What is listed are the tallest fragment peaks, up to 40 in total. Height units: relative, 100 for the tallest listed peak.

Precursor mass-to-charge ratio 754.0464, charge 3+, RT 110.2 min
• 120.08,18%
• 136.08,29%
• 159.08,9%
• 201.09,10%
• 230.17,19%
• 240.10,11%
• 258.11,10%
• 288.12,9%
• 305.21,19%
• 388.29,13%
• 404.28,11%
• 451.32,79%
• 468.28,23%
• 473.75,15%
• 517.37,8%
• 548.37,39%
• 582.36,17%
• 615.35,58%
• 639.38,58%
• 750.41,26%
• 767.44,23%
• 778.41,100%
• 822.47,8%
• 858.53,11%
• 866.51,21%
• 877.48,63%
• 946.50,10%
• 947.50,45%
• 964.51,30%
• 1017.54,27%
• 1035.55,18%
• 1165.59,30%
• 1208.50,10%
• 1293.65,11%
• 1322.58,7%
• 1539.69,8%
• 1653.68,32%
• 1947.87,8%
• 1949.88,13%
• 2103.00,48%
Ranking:
  [TMTpro]-MGAPEAGMAEYLFDK[TMTpro] and a sodium ion in place of a proton (+21.982 Da), position not fixed by the fragments: 0.40
  something unlisted: 0.60
Observed mass: 2259.117 Da
Fragment ions:
m/z 120.08: F immonium
m/z 136.08: Y immonium
m/z 305.21: intact tag
m/z 451.32: y1

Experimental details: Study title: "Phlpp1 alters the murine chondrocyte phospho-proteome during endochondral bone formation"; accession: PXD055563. Species: Mus musculus. Sample details: material: chondrocytes; extract: total protein (unenriched); fraction: 04. Enzyme used for proteolysis: trypsin. The instrument used was Orbitrap Fusion Lumos.